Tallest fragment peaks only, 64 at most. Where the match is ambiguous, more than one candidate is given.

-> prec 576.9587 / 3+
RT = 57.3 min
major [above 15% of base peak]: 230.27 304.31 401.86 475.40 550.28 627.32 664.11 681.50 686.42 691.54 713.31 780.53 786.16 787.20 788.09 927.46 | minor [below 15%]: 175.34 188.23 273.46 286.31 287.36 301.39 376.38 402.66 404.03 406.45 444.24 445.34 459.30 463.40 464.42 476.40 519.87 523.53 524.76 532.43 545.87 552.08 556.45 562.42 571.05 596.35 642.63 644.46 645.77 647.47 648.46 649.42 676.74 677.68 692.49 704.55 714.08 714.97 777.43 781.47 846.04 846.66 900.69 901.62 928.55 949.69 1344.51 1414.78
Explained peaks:
376.38 → y1
463.40 → y2
550.28 → y3
681.50 → y4
780.53 → y5
459.30 → y6++
301.39 → b1
464.42 → b2
649.42 → b5
475.40 → b7++
445.34 → y2-H2O
571.05 → prec-H2O+++
781.47 → y5 13C
Putative peptide: [TMT6plex]-AYGGAYDVMSSK[TMT6plex] with a sodium ion in place of a proton (+21.982 Da); the site is not settled (90%)

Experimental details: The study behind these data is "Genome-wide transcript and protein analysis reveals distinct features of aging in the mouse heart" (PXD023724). The sample is from Mus musculus. The proteins were cleaved with trypsin. The instrument in this experiment was Orbitrap Fusion; ions were fragmented by CID. Fragments were measured at unit resolution, so match them within 0.5 m/z.